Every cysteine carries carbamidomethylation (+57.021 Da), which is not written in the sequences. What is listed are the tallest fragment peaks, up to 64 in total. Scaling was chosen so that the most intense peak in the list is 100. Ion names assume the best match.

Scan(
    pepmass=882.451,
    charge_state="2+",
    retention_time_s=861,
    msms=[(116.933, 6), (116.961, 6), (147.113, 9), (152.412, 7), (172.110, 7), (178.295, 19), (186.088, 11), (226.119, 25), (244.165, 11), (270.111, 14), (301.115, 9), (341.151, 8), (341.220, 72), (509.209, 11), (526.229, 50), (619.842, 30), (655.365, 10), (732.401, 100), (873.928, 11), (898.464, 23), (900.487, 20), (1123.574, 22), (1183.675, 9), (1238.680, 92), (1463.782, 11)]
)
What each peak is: 147.113 y1+; 186.088 b2+; 226.119 int. PQ; 244.165 y2+; 270.111 int. DPG; 301.115 b3+; 341.220 y3+; 509.209 b6-NH3+; 526.229 b6+; 619.842 y11++; 655.365 y12++; 732.401 y14++; 900.487 y8+; 1238.680 y11+; 1463.782 y14+
Match: GQDPGAPQLQSESKPPK [99%]
Theoretical neutral mass: 1762.8850 Da | Explained intensity: 80% | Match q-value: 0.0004 | Protein match: G patch domain-containing protein 4 (GPATCH4, Q5T3I0) | Residues: 187-203 | Organism: Homo sapiens | Order not fixed by the main ion series: G1-Q2, P4-G5, P7-L9, Q10-K14

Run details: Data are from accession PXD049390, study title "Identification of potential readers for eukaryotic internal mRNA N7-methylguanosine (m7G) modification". The sample analysed here came from Homo sapiens. The sample: strain: HepG2; material: cell lysate; extract: biotinylated RNA probe streptavidin pull-down; fraction: gel band 05. Digest: trypsin. The measurements were made on Orbitrap Fusion Lumos.